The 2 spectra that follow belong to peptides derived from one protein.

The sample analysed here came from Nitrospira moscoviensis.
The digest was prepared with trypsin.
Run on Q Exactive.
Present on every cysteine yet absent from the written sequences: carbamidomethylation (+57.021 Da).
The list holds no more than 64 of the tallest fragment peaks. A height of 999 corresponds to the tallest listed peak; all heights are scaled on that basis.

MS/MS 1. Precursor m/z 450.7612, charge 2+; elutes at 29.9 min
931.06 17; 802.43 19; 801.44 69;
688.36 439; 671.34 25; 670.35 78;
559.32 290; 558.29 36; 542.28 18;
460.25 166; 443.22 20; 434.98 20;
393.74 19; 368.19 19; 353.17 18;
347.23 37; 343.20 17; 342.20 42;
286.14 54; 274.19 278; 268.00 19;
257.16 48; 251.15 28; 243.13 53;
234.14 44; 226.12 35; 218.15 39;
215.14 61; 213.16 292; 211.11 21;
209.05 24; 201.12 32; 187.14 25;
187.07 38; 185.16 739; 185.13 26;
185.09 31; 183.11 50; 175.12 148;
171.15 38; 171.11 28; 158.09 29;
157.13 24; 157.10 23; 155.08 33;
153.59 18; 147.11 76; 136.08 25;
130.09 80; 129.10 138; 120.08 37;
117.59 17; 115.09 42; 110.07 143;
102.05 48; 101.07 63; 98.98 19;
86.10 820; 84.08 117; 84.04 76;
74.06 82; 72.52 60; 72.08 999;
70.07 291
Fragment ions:
- y1 +R, 175.12
- y2 +V, 274.19
- y4 +GE, 460.25
- y5 +V, 559.32
- y6 +E, 688.36
- y7 +L, 801.44
- b2 +VL, 213.16
- b3 +E, 342.20
- y1-NH3, 158.09
- y2-NH3, 257.16
- y4-NH3, 443.22
- y6-H2O, 670.35
- a2, 185.16
- int VG-CO, 129.10
- int VG, 157.10
- int GE, 187.07
- int LE-CO, 215.14
- int LE, 243.13
- int EVG, 286.14
- imm. V, 72.08
- imm. E-H2O, 84.04
- imm. L/I, 86.10
- imm. E, 102.05
Possible sequences:
* VLEVGEVR (99%)

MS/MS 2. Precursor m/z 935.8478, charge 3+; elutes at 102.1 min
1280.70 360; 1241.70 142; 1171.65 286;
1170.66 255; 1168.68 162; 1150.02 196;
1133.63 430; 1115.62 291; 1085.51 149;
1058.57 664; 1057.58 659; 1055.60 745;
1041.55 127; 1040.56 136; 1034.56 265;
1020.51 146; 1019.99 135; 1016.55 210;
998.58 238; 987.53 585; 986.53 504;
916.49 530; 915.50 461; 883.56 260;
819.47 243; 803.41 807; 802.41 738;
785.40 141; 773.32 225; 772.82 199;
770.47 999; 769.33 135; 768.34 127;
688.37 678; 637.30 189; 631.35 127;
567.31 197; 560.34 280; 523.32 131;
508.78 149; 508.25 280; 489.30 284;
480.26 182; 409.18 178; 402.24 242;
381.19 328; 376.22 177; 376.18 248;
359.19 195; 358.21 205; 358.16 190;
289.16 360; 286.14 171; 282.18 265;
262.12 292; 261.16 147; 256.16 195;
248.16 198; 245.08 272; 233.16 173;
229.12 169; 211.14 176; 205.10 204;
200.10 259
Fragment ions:
- y2 +TK, 248.16
- y3 +Q, 376.22
- y4 +L, 489.30
- y5 +A, 560.34
- y7 +PL, 770.47
- y8 +L, 883.56
- y9 +D, 998.58
- y10 +G, 1055.60
- y11 +I, 1168.68
- b8, 819.47
- b11 +GGT, 1034.56
- b12 +V, 1133.63
- b12++, 567.31
- b13 +F, 1280.70
- y3-H2O, 358.21
- y3-NH3, 359.19
- b10-H2O, 915.50
- b11-H2O, 1016.55
- b11-H2O++, 508.78
- b12-H2O, 1115.62
- int PLA, 282.18
- int IGD, 286.14
- int LDE, 358.16
- int PLALQ, 523.32
- b10-H2O iso1, 916.49
Possible sequences:
* LGLIEHGVGGTVFLDEIGDLPLALQTK (99%)
Probably co-isolated: GFGFVEMSSDSEAQAAITALNGAEMGGR/3 at m/z 935.09, with b2 205.10, b3 262.12, y3 289.16, b4 409.18, b5 508.25, b6 637.30, b7 768.34

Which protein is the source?
Sigma54 dependent transcriptional regulator (NITMOv2_4539, A0A0K2GIZ2).

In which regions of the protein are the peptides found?
LGLIEHGVGGTVFLDEIGDLPLALQTK (239-265), VLEVGEVR (269-276).

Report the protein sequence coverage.
The sequence coverage is 35 of 472 residues, equal to 7%.